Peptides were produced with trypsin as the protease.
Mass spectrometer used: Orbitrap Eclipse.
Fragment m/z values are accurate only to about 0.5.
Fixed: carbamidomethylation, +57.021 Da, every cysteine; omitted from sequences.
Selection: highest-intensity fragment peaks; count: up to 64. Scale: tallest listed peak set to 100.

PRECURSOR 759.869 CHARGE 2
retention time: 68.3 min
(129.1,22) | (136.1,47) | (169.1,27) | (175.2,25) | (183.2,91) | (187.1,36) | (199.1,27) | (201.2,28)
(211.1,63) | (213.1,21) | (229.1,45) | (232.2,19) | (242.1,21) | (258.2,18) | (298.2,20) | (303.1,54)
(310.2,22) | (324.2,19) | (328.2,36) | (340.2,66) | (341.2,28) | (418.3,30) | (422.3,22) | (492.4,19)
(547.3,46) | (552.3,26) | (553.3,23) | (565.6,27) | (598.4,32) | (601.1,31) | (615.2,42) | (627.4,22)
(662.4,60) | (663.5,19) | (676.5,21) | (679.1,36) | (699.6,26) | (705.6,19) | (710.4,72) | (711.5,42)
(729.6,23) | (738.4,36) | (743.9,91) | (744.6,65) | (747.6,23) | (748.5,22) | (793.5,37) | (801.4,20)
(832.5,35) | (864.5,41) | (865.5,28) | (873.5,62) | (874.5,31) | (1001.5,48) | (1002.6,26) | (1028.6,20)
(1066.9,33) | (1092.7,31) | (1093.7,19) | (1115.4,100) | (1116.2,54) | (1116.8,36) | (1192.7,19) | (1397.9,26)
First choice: EVVVDLAMPM(+15.99)ADGR
Conf.: firm
Lower-ranked matches: -
Mods: oxidation on M10
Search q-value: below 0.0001
Neutral mass: 1517.723 Da
Order not fixed by the main ion series: E1-V2, D5-L6, P9-M10, A11-D12
Explained peaks: 175.2 -> y1; 201.2 -> a2; 211.1 -> b2-H2O; 229.1 -> b2; 232.2 -> y2; 310.2 -> b3-H2O; 328.2 -> b3; 418.3 -> y4; 627.4 -> a6; 662.4 -> y6; 663.5 -> y6 isotope; 793.5 -> y7; 864.5 -> y8; 865.5 -> y8 isotope; 1092.7 -> y10; 1093.7 -> y10 isotope